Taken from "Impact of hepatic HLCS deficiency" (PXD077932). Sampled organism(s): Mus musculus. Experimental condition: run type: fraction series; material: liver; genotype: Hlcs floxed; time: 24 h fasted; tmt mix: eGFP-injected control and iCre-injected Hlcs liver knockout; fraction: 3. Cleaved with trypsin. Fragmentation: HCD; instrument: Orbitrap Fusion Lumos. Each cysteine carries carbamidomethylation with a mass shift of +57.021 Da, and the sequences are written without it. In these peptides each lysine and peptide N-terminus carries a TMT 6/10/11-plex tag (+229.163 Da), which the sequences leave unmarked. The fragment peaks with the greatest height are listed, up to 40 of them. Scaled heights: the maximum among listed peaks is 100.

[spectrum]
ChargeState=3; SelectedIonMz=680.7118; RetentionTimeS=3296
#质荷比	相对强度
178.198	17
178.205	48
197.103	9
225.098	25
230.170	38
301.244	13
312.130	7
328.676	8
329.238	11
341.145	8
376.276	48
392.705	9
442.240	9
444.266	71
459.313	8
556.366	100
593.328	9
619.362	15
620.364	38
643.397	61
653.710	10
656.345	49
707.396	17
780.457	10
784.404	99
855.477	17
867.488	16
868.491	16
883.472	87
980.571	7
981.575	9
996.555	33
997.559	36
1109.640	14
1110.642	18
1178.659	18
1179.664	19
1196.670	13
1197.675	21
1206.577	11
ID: VDPDQVILSHSPM[Oxidation]K (prob. 0.99)
PTMs: oxidation on M13
Theoretical neutral mass: 2039.1127 Da
Error: +0.4 ppm
Explained intensity: 85%
Organism: Mus musculus
Fragment assignments:
  376.276 y1
  620.364 y3
  707.396 y4
  329.238 b1
  444.266 b2
  656.345 b4
  784.404 b5
  883.472 b6
  996.555 b7
  1109.640 b8
  1196.670 b9
  459.313 y2-CH4SO
  556.366 y3-CH4SO
  643.397 y4-CH4SO
  780.457 y5-CH4SO
  867.488 y6-CH4SO
  980.571 y7-CH4SO
  1178.659 b9-H2O
  301.244 a1
  855.477 a6
  197.103 SH-CO internal
  225.098 SH internal
  312.130 SHS internal
  341.145 PDQ internal
  230.170 tag ion
  868.491 y6-CH4SO isotope
  981.575 y7-CH4SO isotope
  997.559 b7 isotope
  1110.642 b8 isotope
  1179.664 b9-H2O isotope